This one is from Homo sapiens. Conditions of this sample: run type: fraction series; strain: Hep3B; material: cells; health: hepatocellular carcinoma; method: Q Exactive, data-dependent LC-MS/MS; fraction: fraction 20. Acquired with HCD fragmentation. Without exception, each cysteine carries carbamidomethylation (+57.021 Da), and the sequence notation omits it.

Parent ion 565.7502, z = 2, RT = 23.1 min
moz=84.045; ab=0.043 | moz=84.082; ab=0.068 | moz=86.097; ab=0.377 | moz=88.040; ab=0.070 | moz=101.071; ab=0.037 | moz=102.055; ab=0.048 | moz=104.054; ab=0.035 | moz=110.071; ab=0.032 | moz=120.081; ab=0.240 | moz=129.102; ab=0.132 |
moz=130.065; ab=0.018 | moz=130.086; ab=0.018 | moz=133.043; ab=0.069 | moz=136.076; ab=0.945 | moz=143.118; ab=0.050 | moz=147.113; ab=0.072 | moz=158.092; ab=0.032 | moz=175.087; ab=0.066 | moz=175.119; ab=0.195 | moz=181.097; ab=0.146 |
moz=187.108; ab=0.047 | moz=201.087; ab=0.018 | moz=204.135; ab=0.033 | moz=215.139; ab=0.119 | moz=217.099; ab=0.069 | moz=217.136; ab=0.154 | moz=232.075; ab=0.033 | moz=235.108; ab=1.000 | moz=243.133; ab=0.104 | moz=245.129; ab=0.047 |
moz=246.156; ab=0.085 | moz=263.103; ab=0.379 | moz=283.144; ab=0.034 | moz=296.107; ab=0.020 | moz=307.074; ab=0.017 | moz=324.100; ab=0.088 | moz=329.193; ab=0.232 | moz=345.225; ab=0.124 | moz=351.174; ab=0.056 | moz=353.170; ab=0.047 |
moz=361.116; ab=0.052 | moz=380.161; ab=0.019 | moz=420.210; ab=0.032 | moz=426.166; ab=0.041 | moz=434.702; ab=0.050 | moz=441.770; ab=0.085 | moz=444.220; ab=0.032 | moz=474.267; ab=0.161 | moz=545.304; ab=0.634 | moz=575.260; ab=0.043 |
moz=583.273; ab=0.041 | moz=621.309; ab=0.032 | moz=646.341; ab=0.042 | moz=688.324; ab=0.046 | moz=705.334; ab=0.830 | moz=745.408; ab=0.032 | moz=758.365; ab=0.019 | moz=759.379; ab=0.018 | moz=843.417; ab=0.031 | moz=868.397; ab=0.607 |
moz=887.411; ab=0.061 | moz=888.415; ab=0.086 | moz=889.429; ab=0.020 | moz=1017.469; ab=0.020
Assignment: DFYCAEVAR
Posterior probability: 99%
Could also be: none
Modified residues: only the fixed ones | Molecular formula: C49H71N13O16S | Calculated mass: 1129.4862 Da | Error: -0.4 ppm | Intensity explained: 69% | Protein match: Coiled-coil domain-containing protein 97 (CCDC97, Q96F63) | Taxon: Homo sapiens | Neutral mass: 1129.486 Da
What each peak is: y_1 = 175.119; y_2 = 246.156; y_3 = 345.225; y_4 = 474.267; y_5 = 545.304; y_6 = 705.334; y_6++ = 353.170; y_7 = 868.397; y_7++ = 434.702; b_2 = 263.103; b_3 = 426.166; y_1-NH3 = 158.092; a_1 = 88.040; a_2 = 235.108; AE internal = 201.087; CA internal = 232.075; YC-CO internal = 296.107; YC internal = 324.100; CAE internal = 361.116; Imm-E-H2O = 84.045; Imm-E = 102.055; Imm-F = 120.081; Imm-C(cam) = 133.043; Imm-Y = 136.076